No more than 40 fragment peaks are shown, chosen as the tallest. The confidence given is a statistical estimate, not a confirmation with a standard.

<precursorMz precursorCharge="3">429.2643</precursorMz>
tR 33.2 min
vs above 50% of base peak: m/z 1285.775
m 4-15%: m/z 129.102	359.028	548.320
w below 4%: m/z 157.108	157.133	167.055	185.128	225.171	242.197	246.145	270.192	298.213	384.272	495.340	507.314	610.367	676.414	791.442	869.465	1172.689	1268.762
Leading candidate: RLPKDKPRYL (very likely)
Error: +3.4 ppm
Intensity explained: 78%
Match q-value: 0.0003
Protein: Queuine tRNA-ribosyltransferase catalytic subunit 1 (QTRT1, Q9BXR0)
Protein's organism: Homo sapiens
Neutral mass: 1284.771 Da
Order taken from the database: R1-L2, P3-K4, P7-L10
Fragment annotation: 548.320 y4 | 676.414 y5 | 791.442 y6 | 270.192 b2 | 495.340 b4 | 610.367 b5 | 242.197 a2 | 1285.775 parent

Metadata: This sample is of Homo sapiens origin. Sample details: run type: fraction series; strain: SK-N-MC expressing HLA-A*02:01; material: cells; health: Ewing sarcoma; treatment: untreated; extract: HLA class I peptides (bb7.2 immunoprecipitation); fraction: 6. Undigested sample; no protease applied. The experiment used Orbitrap Fusion as its mass spectrometer.